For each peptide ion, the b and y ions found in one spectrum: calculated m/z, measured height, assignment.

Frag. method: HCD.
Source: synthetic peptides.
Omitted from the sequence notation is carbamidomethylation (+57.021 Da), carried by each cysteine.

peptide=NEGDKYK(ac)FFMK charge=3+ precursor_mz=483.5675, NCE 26
(603.305, 100.0%) <y9²⁺> / (572.290, 40.0%) <y4> /
(667.826, 24.0%) <y10²⁺> / (425.222, 17.0%) <y3> /
(517.281, 16.0%) <y7²⁺> / (905.459, 16.0%) <y6> /
(147.113, 15.0%) <y1> / (742.396, 13.0%) <y5> /
(278.153, 12.0%) <y2> / (244.093, 11.0%) <b2> /
(574.794, 11.0%) <y8²⁺> / (286.649, 5.0%) <y4²⁺> /
(371.701, 5.0%) <y5²⁺> / (453.233, 5.0%) <y6²⁺> /
(707.299, 3.0%) <b6>

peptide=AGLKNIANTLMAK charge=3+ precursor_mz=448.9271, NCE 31
(677.365, 100.0%) <y6> / (349.190, 91.0%) <y3> /
(484.288, 78.0%) <b5> / (748.402, 70.0%) <y7> /
(218.150, 69.0%) <y2> / (462.274, 66.0%) <y4> /
(597.372, 59.0%) <b6> / (563.322, 56.0%) <y5> /
(147.113, 50.0%) <y1> / (861.486, 29.0%) <y8> /
(668.409, 28.0%) <b7> / (242.150, 22.0%) <b3> /
(129.066, 21.0%) <b2> / (564.316, 16.0%) <b11²⁺> /
(242.648, 12.0%) <b5²⁺> / (782.452, 8.0%) <b8>

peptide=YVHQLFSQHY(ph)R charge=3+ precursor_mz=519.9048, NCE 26
(648.288, 100.0%) <y9²⁺> / (555.208, 14.9%) <y3> /
(579.758, 14.9%) <y8²⁺> / (515.729, 13.5%) <y7²⁺> /
(400.198, 12.2%) <b3> / (263.139, 9.5%) <b2> /
(418.149, 8.1%) <y2> / (459.187, 8.1%) <y6²⁺> /
(770.298, 8.1%) <y5> / (278.107, 6.8%) <y3²⁺> /
(385.653, 6.8%) <y5²⁺> / (697.822, 6.8%) <y10²⁺> /
(1030.451, 5.4%) <y7> / (641.341, 4.1%) <b5> /
(917.367, 4.1%) <y6> / (175.119, 2.7%) <y1> /
(528.257, 2.7%) <b4> / (788.409, 2.7%) <b6> /
(1003.500, 1.4%) <b8>

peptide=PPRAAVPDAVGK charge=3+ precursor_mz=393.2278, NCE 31
(493.288, 100.0%) <b5> / (540.812, 91.0%) <y11²⁺> /
(204.134, 85.0%) <y2> / (293.663, 77.0%) <y6²⁺> /
(592.357, 74.0%) <b6> / (586.320, 72.0%) <y6> /
(247.148, 55.0%) <b5²⁺> / (489.267, 44.0%) <y5> /
(374.240, 40.0%) <y4> / (402.722, 30.0%) <b8²⁺> /
(147.113, 27.0%) <y1> / (303.203, 27.0%) <y3> /
(296.682, 23.0%) <b6²⁺> / (875.473, 20.0%) <b9> /
(804.436, 18.0%) <b8> / (438.240, 15.0%) <b9²⁺> /
(345.208, 5.0%) <b7²⁺> / (422.251, 5.0%) <b4> /
(351.214, 4.0%) <b3> / (211.629, 2.0%) <b4²⁺>

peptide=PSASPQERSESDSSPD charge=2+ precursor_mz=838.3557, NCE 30
(231.098, 100.0%) <y2> / (1333.550, 16.0%) <y12> /
(1445.614, 16.0%) <b14> / (318.130, 14.0%) <y3> /
(343.161, 13.0%) <b4> / (185.092, 12.0%) <b2> /
(723.311, 11.0%) <b14²⁺> / (636.279, 9.0%) <b12²⁺> /
(256.129, 7.0%) <b3> / (1420.582, 7.0%) <y13> /
(1271.550, 6.0%) <b12> / (679.795, 5.0%) <b13²⁺> /
(1491.619, 5.0%) <y14> / (1358.582, 4.0%) <b13> /
(1069.491, 3.0%) <b10> / (1108.439, 3.0%) <y10> /
(535.249, 2.0%) <b10²⁺> / (853.416, 2.0%) <b8> /
(1156.523, 2.0%) <b11>

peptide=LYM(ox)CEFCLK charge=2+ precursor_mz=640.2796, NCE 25
(1003.405, 100.0%) <y7> / (502.206, 89.6%) <y7²⁺> /
(583.738, 83.6%) <y8²⁺> / (856.369, 74.6%) <y6> /
(277.155, 37.3%) <b2> / (567.296, 22.4%) <y4> /
(424.190, 19.4%) <b3> / (696.339, 17.9%) <y5> /
(420.228, 16.4%) <y3> / (147.113, 13.4%) <y1> /
(1166.468, 11.9%) <y8> / (260.197, 9.0%) <y2> /
(713.263, 4.5%) <b5> / (1020.362, 4.5%) <b7> /
(860.332, 3.0%) <b6> / (1133.446, 3.0%) <b8>